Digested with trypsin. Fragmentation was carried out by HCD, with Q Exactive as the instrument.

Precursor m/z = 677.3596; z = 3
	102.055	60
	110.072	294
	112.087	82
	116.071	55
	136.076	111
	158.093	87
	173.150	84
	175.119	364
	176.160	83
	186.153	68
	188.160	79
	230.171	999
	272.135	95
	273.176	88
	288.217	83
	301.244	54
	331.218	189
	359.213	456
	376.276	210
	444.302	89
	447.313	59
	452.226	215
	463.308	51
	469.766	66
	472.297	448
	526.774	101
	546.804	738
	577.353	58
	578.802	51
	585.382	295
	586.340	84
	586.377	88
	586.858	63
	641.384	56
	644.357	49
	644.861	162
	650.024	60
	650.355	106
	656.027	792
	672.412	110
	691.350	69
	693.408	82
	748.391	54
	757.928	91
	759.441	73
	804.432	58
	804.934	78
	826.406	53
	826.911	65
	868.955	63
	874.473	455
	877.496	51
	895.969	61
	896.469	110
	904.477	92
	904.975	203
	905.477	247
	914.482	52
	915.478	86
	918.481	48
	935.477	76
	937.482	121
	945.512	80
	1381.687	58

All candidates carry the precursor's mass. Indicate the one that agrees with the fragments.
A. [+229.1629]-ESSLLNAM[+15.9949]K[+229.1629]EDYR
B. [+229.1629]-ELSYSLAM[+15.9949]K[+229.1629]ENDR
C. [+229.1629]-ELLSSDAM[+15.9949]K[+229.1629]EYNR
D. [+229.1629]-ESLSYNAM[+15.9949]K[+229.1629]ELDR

Selected: C, [+229.1629]-ELLSSDAM[+15.9949]K[+229.1629]EYNR.

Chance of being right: 99%
Ion assignments:
  230.171 tag ion
  656.027 precursor-CH4SO+++
  546.804 y7-CH4SO++
  359.213 b1
  874.473 b6
  472.297 b2
  175.119 y1
  585.382 b3
  452.226 y3
  331.218 a1
  136.076 Y immonium
  672.412 b4
  272.135 y2-NH3
  444.302 a2
  158.093 y1-NH3
  112.087 R-NH3 immonium
  945.512 b7
  759.441 b5
  469.766 y5++
  102.055 E immonium
  1381.687 y10-CH4SO
  578.802 y7++